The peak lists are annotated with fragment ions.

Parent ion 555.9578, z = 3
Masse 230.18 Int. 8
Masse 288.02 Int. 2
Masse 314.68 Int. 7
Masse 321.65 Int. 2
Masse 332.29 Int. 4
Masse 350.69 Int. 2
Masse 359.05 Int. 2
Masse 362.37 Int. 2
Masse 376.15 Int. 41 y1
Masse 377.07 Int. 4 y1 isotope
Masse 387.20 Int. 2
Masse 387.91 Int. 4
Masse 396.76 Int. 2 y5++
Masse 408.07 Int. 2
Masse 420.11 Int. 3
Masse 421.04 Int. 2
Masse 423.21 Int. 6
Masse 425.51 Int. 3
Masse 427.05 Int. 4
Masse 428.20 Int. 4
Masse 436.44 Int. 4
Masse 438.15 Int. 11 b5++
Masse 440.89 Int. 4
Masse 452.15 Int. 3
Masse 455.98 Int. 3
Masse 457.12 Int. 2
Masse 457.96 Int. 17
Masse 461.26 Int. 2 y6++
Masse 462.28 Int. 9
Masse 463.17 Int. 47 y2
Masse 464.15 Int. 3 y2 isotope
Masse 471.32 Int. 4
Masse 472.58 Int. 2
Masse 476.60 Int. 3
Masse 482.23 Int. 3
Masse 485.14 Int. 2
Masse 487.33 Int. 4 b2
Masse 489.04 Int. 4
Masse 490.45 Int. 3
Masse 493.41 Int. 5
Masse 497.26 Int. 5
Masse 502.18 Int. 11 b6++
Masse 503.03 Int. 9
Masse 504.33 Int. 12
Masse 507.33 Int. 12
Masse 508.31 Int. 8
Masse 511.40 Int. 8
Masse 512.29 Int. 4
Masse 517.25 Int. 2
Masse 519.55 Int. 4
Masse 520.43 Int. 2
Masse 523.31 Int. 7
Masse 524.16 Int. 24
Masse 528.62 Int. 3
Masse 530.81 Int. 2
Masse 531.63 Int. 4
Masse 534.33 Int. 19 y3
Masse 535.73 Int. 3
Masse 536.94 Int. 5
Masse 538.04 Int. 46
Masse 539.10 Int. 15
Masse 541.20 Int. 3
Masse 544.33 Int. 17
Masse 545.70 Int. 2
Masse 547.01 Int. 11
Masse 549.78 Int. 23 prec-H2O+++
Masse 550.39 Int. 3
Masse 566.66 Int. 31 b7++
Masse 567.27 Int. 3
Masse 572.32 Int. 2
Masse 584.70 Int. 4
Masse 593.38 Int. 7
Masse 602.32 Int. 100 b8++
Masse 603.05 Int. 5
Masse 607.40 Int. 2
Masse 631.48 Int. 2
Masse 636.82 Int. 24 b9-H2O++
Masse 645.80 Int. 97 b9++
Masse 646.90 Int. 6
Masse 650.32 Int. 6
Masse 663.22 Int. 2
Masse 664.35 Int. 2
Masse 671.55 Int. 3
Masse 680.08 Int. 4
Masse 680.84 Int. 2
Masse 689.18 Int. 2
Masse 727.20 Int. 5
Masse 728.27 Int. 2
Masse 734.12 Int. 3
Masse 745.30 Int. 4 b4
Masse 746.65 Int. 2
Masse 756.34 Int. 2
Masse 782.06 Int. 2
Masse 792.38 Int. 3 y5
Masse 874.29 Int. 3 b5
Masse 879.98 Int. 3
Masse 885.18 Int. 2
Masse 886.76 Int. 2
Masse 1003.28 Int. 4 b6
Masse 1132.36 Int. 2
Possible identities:
1. K(+229.16)EEEEEEASK(+229.16), fairly confident
2. (+229.16)-KEEEEEEASK(+229.16), doubtful
The fragments leave the site open.
Chemical formula: C64[13C]8H118N14[15N]2O28 | Calculated monoisotopic mass: 1664.8511 Da | Error: +0.3 ppm | Explained intensity: 51% | Backbone bonds with an ion: 7 of 9 | Protein: Alpha-internexin (INA, Q16352) | Position in protein: 448-457 | Organism: Homo sapiens | Residues whose order the peaks leave open: K1-E2

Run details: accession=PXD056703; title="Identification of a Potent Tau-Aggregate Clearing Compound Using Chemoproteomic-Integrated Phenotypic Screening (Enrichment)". The material is from Homo sapiens. Recorded for this sample: strain: SH-SY5Y; material: cell lysate; extract: streptavidin enrichment of probe-labelled proteins. Protease: trypsin. Instrument: Orbitrap Fusion Lumos; fragmentation: CID. Fragment masses are of low resolution, good to about 0.5 m/z.